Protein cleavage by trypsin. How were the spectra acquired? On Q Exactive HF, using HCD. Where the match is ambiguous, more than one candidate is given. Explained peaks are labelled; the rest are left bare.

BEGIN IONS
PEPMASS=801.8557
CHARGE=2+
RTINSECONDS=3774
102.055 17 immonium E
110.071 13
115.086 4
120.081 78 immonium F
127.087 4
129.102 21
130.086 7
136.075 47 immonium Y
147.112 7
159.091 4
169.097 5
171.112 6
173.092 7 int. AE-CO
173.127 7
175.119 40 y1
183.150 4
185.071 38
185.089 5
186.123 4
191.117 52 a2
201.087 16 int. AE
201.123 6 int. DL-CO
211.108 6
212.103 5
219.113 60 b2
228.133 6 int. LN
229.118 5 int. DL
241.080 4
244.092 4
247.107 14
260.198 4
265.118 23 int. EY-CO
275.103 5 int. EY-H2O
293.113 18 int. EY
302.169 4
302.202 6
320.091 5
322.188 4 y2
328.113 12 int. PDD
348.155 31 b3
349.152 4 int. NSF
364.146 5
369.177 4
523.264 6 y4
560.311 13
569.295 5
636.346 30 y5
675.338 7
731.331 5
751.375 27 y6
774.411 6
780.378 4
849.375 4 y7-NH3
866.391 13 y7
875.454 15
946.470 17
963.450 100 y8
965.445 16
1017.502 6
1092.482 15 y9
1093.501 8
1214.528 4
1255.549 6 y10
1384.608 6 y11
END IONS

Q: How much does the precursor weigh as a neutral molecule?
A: It comes to 1601.697 Da, via (m/z − 1.00728) × 2.

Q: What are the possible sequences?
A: FAEYEPDDLNSFR 0.99

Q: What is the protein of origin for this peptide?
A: Protein transport protein SEC23 (Sec23, B7FP49), residues 555 to 567.